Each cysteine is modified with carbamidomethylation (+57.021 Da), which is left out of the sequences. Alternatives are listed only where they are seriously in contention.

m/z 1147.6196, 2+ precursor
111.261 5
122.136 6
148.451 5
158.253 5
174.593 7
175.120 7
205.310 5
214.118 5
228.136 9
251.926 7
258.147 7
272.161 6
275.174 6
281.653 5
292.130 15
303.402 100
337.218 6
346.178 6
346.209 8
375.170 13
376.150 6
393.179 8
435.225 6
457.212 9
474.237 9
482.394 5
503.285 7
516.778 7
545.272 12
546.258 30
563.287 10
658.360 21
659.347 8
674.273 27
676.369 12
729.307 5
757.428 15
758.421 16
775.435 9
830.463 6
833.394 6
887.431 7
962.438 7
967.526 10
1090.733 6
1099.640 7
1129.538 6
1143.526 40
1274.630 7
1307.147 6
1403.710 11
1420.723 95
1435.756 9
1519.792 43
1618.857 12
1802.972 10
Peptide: QYTVALVVPNQNHLEELAQK 99%
Modified residues: none
Molecular formula: C102H164N28O32
Theoretical neutral mass: 2293.2066 Da
Share of listed intensity explained: 54%
Bond coverage: 11 of 19
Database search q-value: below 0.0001
Observed mass: 2293.225 Da
Marked peaks: 1420.723 y(12), 1519.792 y(13), 546.258 b(5)-NH3, 658.360 b(6)-H2O, 758.421 b(7)-NH3, 757.428 b(7)-H2O, 292.130 b(2), 375.170 b(3)-H2O, 1618.857 y(14), 545.272 b(5)-H2O, 676.369 b(6), 1403.710 y(12)-NH3, 967.526 y(8), 1802.972 y(16), 563.287 b(5), 775.435 b(7), 474.237 b(4)-H2O, 659.347 b(6)-NH3, 393.179 b(3), 346.209 y(3), 258.147 y(2)-NH3, 830.463 y(7), 272.161 internal TVA, 376.150 b(3)-NH3, 275.174 y(2), 435.225 internal YTVA

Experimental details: Sample source (organism): Drosophila melanogaster. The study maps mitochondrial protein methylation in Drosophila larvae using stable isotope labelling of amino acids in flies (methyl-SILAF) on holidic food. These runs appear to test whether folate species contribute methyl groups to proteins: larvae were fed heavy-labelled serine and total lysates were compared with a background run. Protein cleavage by trypsin. Fragmentation by HCD.